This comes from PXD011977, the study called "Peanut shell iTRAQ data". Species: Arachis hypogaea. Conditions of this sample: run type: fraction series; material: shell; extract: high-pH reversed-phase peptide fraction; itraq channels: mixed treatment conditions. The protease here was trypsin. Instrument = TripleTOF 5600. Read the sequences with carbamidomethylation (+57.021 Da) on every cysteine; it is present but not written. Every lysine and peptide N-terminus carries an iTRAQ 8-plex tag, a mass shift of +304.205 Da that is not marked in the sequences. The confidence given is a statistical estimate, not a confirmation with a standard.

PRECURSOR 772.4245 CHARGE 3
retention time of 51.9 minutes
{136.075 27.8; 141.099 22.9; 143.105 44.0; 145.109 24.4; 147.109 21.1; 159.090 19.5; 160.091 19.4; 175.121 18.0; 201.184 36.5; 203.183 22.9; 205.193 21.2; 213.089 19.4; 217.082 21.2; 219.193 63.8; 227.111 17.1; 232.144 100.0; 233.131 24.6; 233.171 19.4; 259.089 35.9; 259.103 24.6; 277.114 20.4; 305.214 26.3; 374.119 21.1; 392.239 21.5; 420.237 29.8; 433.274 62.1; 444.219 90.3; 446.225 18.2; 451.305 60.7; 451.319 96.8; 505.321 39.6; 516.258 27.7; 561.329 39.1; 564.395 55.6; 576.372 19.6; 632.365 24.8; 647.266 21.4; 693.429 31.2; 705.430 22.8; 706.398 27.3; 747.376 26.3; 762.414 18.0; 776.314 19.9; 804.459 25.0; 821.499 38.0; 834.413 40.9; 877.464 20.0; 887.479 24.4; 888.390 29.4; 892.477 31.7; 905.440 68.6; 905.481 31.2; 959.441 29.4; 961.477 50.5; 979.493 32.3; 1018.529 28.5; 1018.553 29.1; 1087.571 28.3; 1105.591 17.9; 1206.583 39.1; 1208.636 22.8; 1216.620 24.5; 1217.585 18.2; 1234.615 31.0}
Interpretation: QQADSALSEFLQEIK (almost certain)
Modified residues: only the fixed ones; Elemental formula: C88[13C]14H167N25[15N]2O33; Bond coverage: 10 of 14; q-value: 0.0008; From protein: Vacuolar protein 14 C-terminal Fig4-binding domain-containing protein (Ahy_B03g062460, A0A444ZUB6); Residues: 269-283; Observed mass: 2314.252 Da; Order not shown by the fragments: D4-S5, A6-L7, F10-L11, Q12-E13
Peak annotations:
ion	m/z
tag ion	305.214
b1	433.274
y1	451.319
b2	561.329
y2	564.395
b3	632.365
y4	821.499
b5	834.413
b7	1018.553
b8-H2O	1087.571
b8	1105.591
b9-H2O	1216.620
b9-NH3	1217.585
b9	1234.615